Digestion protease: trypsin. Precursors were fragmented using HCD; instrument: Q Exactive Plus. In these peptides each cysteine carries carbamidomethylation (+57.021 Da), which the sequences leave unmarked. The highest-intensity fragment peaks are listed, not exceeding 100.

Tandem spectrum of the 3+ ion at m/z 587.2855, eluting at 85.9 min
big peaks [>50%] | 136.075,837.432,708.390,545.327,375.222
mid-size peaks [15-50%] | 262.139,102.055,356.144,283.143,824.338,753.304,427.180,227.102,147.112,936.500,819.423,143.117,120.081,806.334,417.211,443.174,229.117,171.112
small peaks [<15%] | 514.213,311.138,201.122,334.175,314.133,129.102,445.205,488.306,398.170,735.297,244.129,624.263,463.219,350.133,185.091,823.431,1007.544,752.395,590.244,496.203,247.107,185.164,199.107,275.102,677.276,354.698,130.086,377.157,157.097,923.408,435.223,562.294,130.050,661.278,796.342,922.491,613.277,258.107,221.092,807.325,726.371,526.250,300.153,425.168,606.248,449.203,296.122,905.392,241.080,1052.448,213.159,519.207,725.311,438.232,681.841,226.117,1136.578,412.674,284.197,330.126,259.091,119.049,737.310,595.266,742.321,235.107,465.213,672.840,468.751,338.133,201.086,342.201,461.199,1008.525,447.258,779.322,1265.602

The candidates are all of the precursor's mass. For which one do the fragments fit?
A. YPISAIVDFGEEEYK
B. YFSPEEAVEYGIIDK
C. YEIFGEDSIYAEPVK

B
Matched ions (b and y): 1 for A, 20 for B and 1 for C.

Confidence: very high, 99%
Identified fragments:
147.112	y1
262.139	y2
375.222	y3
488.306	y4
545.327	y5
708.390	y6
354.698	y6++
837.432	y7
936.500	y8
468.751	y8++
1007.544	y9
1136.578	y10
681.841	y12++
311.138	b2
398.170	b3
624.263	b5
753.304	b6
824.338	b7
923.408	b8
1052.448	b9
129.102	y1-H2O
130.086	y1-NH3
244.129	y2-H2O
819.423	y7-H2O
672.840	y12-H2O++
606.248	b5-H2O
735.297	b6-H2O
806.334	b7-H2O
905.392	b8-H2O
283.143	a2
725.311	a6
143.117	int. AV-CO
157.097	int. SP-CO
171.112	int. AV
185.091	int. SP
199.107	int. PE-CO
201.086	int. EA
201.122	int. VE-CO
221.092	int. YG
227.102	int. PE
229.117	int. VE
235.107	int. FS
241.080	int. EE-H2O
259.091	int. EE
284.197	int. GII
296.122	int. SPE-H2O
300.153	int. EAV
314.133	int. SPE
330.126	int. EEA
334.175	int. YGI
338.133	int. PEE-H2O
350.133	int. EYG
356.144	int. PEE
427.180	int. PEEA
443.174	int. SPEE
447.258	int. YGII
449.203	int. VEYG
461.199	int. FSPE
463.219	int. AVEY
526.250	int. PEEAV
102.055	imm. E
120.081	imm. F
136.075	imm. Y
Likely also present: VIEAGANALVAGSAVYGAK/3 at m/z 587.66, with b2 213.159, b3 342.201, y4 438.232, b8 726.371, y8 752.395, y9 823.431, y10 922.491